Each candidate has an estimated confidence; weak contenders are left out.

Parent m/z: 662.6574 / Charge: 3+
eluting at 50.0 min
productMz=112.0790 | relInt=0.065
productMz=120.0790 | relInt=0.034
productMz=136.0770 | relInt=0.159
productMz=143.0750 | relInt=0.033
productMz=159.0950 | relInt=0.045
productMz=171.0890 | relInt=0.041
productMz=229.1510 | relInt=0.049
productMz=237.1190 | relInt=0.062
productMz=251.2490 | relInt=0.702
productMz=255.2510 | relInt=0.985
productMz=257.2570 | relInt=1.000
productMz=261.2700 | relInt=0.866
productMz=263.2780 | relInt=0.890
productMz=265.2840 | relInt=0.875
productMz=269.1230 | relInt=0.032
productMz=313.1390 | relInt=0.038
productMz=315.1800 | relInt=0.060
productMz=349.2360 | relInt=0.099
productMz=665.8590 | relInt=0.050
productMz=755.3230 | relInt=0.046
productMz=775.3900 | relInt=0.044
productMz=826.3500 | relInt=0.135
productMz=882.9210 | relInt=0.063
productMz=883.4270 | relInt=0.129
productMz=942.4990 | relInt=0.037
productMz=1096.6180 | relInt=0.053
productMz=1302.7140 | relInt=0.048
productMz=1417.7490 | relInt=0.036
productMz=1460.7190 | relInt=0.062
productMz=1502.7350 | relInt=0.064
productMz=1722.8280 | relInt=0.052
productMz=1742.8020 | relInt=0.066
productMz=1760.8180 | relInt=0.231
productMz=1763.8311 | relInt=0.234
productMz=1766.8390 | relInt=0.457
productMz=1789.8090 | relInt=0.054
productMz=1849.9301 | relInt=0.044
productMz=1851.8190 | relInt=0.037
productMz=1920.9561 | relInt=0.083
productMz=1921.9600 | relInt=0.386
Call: [+304.2071]-DK[+304.2071]EDAYSC[+57.0215]SM[+15.9949]R
Posterior probability: 0.90
Molecular formula: C69[13C]14H134N18[15N]4O29S2 | Calculated monoisotopic mass: 1984.9480 Da | Precursor mass error: +1.2 ppm | Cleavages seen: 3 of 10 | Observed mass: 1984.950 Da
Identified fragments: 136.0770 = immonium Y, 665.8590 = b6(2+), 826.3500 = y7-64, 1096.6180 = b4, 1417.7490 = b7

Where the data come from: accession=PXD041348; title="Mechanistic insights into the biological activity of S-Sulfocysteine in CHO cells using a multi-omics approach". The biological material was derived from Cricetulus griseus. Recorded for this sample: run type: fraction series; strain: CHO-K1 GS; material: cells; extract: tryptic peptides, high pH reversed-phase fraction; fraction: fraction 2. Protease used: trypsin. Instrument = timsTOF Pro.